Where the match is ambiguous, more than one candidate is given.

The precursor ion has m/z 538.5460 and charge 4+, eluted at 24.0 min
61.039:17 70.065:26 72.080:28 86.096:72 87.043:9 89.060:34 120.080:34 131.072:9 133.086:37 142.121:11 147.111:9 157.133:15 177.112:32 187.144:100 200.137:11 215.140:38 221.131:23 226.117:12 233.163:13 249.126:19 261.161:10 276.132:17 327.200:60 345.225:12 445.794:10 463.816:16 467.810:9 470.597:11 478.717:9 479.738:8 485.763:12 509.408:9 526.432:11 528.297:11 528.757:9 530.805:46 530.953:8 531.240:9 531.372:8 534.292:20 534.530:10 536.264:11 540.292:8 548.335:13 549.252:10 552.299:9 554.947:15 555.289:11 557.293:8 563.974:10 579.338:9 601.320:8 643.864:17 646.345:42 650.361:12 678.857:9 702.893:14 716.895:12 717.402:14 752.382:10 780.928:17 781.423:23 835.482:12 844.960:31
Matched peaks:
579.338	y_10^2
716.895	y_12^2
780.928	y_13^2
844.960	y_14^2
646.345	y_16^3
215.140	b_2
187.144	a_2
534.292	parent-NH3^4
72.080	immonium V
86.096	immonium L/I
120.080	immonium F
717.402	y_12^2 13C
Putative peptide: TITFQQFQEAVKELGQKR
Match confidence: 0.90
Competing matches: -
PTMs: none
Elemental formula: C96H155N27O29
Calculated monoisotopic mass: 2150.1484 Da
Share of listed intensity explained: 35%
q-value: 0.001
Source protein: Tubulin polymerization promoting protein family member 2 (TPPP2, A0A9L0TT02)
Location: 64-81
Species: Equus caballus

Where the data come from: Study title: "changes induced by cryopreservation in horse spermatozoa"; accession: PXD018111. Species of origin: Equus caballus. Experimental condition: material: spermatozoa; method: UHPLC-Q-TOF MS/MS, positive mode. Digest: trypsin. Ion dissociation was performed by CID.